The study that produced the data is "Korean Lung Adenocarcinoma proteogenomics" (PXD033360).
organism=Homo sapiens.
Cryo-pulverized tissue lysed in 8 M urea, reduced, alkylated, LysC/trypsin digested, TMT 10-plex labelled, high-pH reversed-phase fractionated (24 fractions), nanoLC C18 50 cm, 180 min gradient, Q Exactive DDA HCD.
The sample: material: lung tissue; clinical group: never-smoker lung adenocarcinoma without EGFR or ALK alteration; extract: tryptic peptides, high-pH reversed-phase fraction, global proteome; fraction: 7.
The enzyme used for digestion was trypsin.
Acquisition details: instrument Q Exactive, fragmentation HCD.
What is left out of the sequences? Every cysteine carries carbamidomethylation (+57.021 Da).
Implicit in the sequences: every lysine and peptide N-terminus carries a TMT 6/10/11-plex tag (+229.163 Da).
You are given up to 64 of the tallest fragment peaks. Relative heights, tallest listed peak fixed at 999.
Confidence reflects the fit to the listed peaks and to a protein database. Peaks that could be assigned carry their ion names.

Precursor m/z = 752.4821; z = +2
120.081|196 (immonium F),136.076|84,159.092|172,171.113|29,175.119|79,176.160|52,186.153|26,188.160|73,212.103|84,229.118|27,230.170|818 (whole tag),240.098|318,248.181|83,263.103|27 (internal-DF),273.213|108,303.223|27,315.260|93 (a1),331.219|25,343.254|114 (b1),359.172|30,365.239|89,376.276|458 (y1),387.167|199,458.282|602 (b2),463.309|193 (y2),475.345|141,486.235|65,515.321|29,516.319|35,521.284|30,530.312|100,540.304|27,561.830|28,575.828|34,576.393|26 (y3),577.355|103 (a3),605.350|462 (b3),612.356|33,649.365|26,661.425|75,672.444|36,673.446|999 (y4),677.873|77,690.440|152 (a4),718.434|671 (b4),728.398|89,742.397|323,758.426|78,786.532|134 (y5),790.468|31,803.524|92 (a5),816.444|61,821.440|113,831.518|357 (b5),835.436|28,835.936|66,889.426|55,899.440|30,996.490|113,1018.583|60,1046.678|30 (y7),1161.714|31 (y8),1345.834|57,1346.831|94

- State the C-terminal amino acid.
  The residue is lysine (K).

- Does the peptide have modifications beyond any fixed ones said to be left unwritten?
  No, none.

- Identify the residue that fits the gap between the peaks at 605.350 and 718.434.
  The spacing of 113.084 matches leucine or isoleucine (L/I), whose residue mass is 113.084.

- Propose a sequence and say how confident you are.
  LDFLIPLSK, confident